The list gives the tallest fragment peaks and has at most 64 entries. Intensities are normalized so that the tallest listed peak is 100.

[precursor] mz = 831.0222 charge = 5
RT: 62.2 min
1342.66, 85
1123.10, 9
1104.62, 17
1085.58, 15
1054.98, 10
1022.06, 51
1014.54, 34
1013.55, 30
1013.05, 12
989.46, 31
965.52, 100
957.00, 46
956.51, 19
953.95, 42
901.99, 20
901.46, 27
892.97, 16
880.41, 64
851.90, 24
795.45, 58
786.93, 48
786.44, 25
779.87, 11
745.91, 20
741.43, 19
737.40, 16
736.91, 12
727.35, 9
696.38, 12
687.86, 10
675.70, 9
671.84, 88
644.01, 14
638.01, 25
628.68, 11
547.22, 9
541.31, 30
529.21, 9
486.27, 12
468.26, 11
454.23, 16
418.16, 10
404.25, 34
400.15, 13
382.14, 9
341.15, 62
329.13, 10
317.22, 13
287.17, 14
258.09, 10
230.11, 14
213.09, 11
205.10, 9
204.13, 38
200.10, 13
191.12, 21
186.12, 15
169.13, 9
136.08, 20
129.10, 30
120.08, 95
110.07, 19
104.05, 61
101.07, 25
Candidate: QATGKPPQYIAVHVVPDQLMAFGGSSEPC[Carbamidomethyl]ALC[Carbamidomethyl]SLHSIGK
Match probability: 99%
Modifications: carbamidomethylation on C29 and carbamidomethylation on C32
Calculated mass: 4150.0438 Da
Mass error: +7.4 ppm
Explained intensity: 90%
Cleavages seen: 21 of 38
Source protein: Macrophage migration inhibitory factor (MIF, P14174)
Protein positions: 29-67
Residues whose order the peaks leave open: Q1-A2, T3-K5, P6-H13, P16-Q18, G24-S25, S26-E27, P28-C29, S33-L34, G38-K39
Matched peaks:
* 204.13 = y2
* 317.22 = y3
* 404.25 = y4
* 541.31 = y5
* 741.43 = y7
* 901.46 = y8
* 1014.54 = y9
* 1085.58 = y10
* 1342.66 = y12
* 671.84 = y12++
* 779.87 = y14++
* 851.90 = y16++
* 880.41 = y17++
* 953.95 = y18++
* 989.46 = y19++
* 1054.98 = y20++
* 200.10 = b2
* 486.27 = b5
* 696.38 = b13++
* 745.91 = b14++
* 795.45 = b15++
* 965.52 = b18++
* 644.01 = b18+++
* 1022.06 = b19++
* 1123.10 = b21++
* 129.10 = y1-H2O
* 186.12 = y2-H2O
* 727.35 = y13-H2O++
* 341.15 = b4-NH3
* 468.26 = b5-H2O
* 687.86 = b13-NH3++
* 736.91 = b14-H2O++
* 737.40 = b14-NH3++
* 786.44 = b15-H2O++
* 786.93 = b15-NH3++
* 892.97 = b17-NH3++
* 956.51 = b18-H2O++
* 957.00 = b18-NH3++
* 1013.05 = b19-H2O++
* 1013.55 = b19-NH3++
* 101.07 = a1
* 205.10 = internal FG
* 213.09 = internal PD
* 230.11 = internal ATG
* 258.09 = internal PC[Carbamidomethyl]
* 287.17 = internal TGK
* 329.13 = internal PC[Carbamidomethyl]A
* 454.23 = internal PDQL
* 104.05 = immonium M
* 110.07 = immonium H
* 120.08 = immonium F
* 136.08 = immonium Y

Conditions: Species sampled: Homo sapiens. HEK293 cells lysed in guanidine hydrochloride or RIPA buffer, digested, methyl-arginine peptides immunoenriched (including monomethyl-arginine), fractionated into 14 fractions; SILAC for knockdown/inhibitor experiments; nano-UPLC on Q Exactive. Recorded for this sample: strain: HEK293; material: cells; fraction: 06. Fragmentation was carried out by HCD.